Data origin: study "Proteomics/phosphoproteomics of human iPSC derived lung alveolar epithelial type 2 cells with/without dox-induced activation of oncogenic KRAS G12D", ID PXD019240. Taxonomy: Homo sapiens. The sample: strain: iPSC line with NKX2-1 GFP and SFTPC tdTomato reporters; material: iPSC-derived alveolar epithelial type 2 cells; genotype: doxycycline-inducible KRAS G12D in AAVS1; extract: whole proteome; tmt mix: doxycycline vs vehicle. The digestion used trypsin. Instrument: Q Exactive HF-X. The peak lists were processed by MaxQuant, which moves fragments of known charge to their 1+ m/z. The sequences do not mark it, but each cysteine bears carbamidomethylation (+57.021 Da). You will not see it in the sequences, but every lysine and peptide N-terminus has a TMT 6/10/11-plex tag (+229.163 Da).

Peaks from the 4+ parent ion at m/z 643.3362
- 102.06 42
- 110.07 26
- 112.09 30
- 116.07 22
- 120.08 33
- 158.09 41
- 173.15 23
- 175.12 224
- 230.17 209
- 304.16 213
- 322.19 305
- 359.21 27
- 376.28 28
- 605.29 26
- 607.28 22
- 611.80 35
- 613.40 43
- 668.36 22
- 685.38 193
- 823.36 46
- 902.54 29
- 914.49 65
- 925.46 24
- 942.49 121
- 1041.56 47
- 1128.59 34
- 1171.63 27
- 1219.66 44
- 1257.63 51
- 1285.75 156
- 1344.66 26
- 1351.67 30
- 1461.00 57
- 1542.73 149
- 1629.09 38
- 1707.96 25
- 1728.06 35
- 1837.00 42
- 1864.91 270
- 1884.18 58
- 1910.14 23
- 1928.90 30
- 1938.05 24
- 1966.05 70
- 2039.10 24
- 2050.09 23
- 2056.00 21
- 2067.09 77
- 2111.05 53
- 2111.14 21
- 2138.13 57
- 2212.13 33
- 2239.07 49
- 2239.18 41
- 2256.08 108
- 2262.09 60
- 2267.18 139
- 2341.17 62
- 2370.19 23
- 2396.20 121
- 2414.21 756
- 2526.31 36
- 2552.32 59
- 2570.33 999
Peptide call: EGKESTEMKEETAEER
ID confidence: very strong
Formula: C98[13C]12H183N24[15N]3O40S
Precursor error: +0.3 ppm
Explained intensity: 42%
Bonds covered: 10 of 15
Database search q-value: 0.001
Species: Homo sapiens
Order not shown by the fragments: G2-E4, S5-E7, M8-K9
Marked peaks:
- immonium E, 102.06
- immonium R-NH3, 112.09
- y1-NH3, 158.09
- y1, 175.12
- tag ion, 230.17
- y2, 304.16
- b1, 359.21
- y5, 605.29
- b4, 902.54
- b7, 1219.66
- y9, 1351.67
- b9, 1707.96
- b10, 1837.00
- a11, 1938.05
- b11, 1966.05
- a12, 2039.10
- b12, 2067.09
- b13, 2138.13
- y15, 2212.13
- a14, 2239.18
- b14, 2267.18
- precursor, 2570.33